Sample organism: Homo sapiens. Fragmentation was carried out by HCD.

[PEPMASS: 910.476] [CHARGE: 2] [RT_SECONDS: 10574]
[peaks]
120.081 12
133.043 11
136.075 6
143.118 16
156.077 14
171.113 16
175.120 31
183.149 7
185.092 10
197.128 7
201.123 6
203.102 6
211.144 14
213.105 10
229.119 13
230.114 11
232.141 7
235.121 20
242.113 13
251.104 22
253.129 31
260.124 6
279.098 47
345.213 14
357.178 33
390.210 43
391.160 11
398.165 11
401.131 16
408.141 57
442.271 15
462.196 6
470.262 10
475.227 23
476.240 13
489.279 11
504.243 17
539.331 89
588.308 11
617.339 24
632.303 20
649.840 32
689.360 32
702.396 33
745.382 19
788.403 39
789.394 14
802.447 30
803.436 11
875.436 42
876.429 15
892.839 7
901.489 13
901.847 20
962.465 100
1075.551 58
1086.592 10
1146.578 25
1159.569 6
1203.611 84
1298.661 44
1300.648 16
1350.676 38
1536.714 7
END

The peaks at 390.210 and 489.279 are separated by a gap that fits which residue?
A difference of 99.069 is observed; it matches valine (V), residue mass 99.068.

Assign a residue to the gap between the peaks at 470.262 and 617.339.
The distance between the peaks is 147.077, which fits the residue mass of phenylalanine (F), 147.068.

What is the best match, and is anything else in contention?
GLIDAFGALSSGNGAVSQR (high, 99%)

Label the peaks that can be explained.
120.081 immonium F | 143.118 a2 | 171.113 b2 | 175.120 y1 | 390.210 y3 | 391.160 internal DAFG | 470.262 b5 | 489.279 y4 | 617.339 b6 | 745.382 b8 | 788.403 y8 | 875.436 y9 | 962.465 y10 | 1075.551 y11 | 1146.578 y12 | 1203.611 b13 | 1350.676 y14